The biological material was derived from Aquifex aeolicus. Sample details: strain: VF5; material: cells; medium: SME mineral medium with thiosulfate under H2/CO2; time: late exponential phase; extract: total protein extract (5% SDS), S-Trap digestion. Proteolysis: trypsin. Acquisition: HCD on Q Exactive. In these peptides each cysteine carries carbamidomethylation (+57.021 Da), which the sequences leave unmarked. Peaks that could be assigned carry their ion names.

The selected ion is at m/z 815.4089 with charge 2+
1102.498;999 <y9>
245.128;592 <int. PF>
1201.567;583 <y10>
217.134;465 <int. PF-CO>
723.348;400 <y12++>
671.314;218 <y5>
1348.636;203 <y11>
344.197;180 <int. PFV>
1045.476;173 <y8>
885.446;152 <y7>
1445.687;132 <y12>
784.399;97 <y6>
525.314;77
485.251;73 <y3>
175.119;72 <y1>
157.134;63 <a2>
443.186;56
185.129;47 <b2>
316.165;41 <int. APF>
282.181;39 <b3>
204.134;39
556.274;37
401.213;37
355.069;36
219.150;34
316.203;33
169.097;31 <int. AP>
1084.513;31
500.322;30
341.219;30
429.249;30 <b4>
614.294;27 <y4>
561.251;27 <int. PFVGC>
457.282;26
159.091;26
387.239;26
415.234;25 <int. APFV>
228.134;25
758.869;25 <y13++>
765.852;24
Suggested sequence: LAPFVGCTIGEYFR
P(correct): 99%
Close rivals: none
Molecular formula: C76H112N18O20S; Mass error: +0.7 ppm; Intensity explained: 89%; Protein match: ATP synthase subunit alpha (atpA, O66907); Protein's organism: Aquifex aeolicus; Termini: one end was not made by the enzyme